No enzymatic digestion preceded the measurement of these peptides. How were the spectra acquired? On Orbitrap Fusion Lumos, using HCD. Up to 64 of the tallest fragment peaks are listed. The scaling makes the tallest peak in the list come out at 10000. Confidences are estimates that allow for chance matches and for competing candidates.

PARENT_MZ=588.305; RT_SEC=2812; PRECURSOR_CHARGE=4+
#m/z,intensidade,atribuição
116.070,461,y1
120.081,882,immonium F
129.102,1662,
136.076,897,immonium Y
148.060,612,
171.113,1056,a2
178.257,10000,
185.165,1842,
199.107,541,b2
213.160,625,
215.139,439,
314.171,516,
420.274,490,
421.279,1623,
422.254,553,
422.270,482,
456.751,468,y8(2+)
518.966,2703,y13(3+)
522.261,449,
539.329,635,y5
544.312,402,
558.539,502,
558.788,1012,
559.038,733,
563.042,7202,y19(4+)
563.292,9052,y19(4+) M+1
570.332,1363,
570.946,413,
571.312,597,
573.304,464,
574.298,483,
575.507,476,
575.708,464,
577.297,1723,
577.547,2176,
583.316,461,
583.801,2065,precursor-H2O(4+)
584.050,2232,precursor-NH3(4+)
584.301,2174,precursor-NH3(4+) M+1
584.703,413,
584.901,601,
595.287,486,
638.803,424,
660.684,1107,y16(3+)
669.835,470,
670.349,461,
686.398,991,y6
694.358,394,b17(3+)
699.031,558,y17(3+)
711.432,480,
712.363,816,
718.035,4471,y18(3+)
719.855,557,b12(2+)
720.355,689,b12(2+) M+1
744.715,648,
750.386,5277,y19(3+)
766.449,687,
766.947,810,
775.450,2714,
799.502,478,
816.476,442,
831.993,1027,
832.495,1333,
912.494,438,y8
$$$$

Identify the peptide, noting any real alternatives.
TPGDFYDRRTTKPEFLRPGP
Confidence: 99%
Other candidates: none in contention